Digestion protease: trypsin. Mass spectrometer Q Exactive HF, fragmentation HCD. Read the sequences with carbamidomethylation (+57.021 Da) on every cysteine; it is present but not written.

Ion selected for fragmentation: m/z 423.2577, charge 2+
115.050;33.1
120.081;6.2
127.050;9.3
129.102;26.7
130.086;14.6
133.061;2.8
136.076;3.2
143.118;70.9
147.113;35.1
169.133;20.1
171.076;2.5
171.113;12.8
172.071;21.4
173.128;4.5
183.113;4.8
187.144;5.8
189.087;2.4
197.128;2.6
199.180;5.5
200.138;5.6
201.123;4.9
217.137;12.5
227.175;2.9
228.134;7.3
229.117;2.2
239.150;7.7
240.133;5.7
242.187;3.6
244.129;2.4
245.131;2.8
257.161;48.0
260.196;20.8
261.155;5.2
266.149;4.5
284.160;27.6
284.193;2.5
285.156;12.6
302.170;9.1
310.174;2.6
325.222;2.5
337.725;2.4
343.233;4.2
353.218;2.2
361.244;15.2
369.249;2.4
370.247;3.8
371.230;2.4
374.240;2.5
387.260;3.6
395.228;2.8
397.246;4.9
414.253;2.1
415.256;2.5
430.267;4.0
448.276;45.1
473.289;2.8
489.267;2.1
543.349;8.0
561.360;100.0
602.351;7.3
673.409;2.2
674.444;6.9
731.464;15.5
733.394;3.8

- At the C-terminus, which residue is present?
  K, that is, lysine.

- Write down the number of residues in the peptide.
  It has 9 residues.

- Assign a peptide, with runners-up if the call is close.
  GGGILSTLK (near certain, 99%)

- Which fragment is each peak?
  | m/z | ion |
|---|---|
| 147.113 | y1 |
| 260.196 | y2 |
| 361.244 | y3 |
| 448.276 | y4 |
| 561.360 | y5 |
| 674.444 | y6 |
| 337.725 | y6^2 |
| 731.464 | y7 |
| 115.050 | b2 |
| 172.071 | b3 |
| 285.156 | b4 |
| 129.102 | y1-H2O |
| 130.086 | y1-NH3 |
| 242.187 | y2-H2O |
| 343.233 | y3-H2O |
| 430.267 | y4-H2O |
| 543.349 | y5-H2O |
| 257.161 | a4 |
| 414.253 | p-H2O^2 |
| 143.118 | GI-CO internal |
| 171.076 | ST-H2O internal |
| 171.113 | GI internal |
| 173.128 | LS-CO internal |
| 183.113 | LS-H2O internal |
| 189.087 | ST internal |
| 199.180 | IL-CO internal |
| 201.123 | LS internal |
| 227.175 | IL internal |
| 228.134 | GGI internal |
| 284.160 | LST-H2O internal |
| 302.170 | LST internal |
| 371.230 | GILS internal |
| 415.256 | ILST internal |